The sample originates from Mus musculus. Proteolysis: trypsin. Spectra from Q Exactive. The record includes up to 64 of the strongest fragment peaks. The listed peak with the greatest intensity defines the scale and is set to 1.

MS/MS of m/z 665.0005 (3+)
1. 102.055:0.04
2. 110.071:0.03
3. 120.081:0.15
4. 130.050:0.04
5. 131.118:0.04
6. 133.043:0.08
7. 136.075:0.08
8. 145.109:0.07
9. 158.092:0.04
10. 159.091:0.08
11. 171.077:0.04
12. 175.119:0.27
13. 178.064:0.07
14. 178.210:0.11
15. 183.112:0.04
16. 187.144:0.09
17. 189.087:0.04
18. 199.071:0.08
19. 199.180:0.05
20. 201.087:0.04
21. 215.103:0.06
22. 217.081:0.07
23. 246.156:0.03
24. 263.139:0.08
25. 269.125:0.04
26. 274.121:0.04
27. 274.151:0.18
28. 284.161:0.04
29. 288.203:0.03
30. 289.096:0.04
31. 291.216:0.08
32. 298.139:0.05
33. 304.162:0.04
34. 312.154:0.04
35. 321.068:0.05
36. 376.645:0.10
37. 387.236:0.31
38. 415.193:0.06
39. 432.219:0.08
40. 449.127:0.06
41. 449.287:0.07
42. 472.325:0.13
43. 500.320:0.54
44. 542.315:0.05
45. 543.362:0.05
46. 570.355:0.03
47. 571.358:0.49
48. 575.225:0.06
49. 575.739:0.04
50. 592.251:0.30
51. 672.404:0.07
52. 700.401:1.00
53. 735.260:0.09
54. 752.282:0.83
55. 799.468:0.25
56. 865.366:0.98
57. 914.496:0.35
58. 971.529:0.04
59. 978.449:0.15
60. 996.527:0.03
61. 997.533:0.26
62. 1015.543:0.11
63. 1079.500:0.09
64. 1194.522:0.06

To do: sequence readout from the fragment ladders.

The precursor sits at m/z 665.0005 with charge 3+, so the neutral mass is 1991.980 Da.

y series | from C-terminus | start H2O + H+ (19.018):
y1 175.119: +156.101 = R
y2 304.162: +129.043 = E
y3 432.219: +128.057 = Q
y4 592.251: +160.032 = C(+57.02)
y5 752.282: +160.031 = C(+57.02)
y6 865.366: +113.084 = L/I
y7 978.449: +113.083 = L/I
y8 1079.500: +101.051 = T
y9 1194.522: +115.022 = D
Step from the last y ion to MH+: 798.46 = an open gap

b series, N-terminal residue first, counted from a proton (1.007):
b1 274.151: +273.144 = E with the terminal +144.10
b2 387.236: +113.085 = L/I
b3 500.320: +113.084 = L/I
b4 571.358: +71.038 = A
b5 700.401: +129.043 = E
b6 799.468: +99.067 = V
b7 914.496: +115.028 = D
b8 1015.543: +101.047 = T

(itraq4)-ELLAEVDTILC(cam)C(cam)QER matches; calculated mass 1991.978 Da. The masses do not tell L from I, so that choice is not read from the ladders.

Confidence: high
Labelled peaks:
- E immonium, 102.055
- C(cam) immonium, 133.043
- cleaved tag, 145.109
- y1-NH3, 158.092
- y1, 175.119
- int(DT-CO), 189.087
- int(DT-H2O), 199.071
- int(AE), 201.087
- int(VD), 215.103
- int(DT), 217.081
- a1, 246.156
- int(LC(cam)), 274.121
- b1, 274.151
- int(C(cam)Q), 289.096
- y2, 304.162
- int(C(cam)C(cam)), 321.068
- y5^2, 376.645
- b2, 387.236
- y3-NH3, 415.193
- y3, 432.219
- int(C(cam)C(cam)Q), 449.127
- a3, 472.325
- b3, 500.320
- a4, 543.362
- b4, 571.358
- y4-NH3, 575.225
- y4, 592.251
- a5, 672.404
- b5, 700.401
- y5-NH3, 735.260
- y5, 752.282
- b6, 799.468
- y6, 865.366
- b7, 914.496
- y7, 978.449
- b8-H2O, 997.533
- b8, 1015.543
- y8, 1079.500
- y9, 1194.522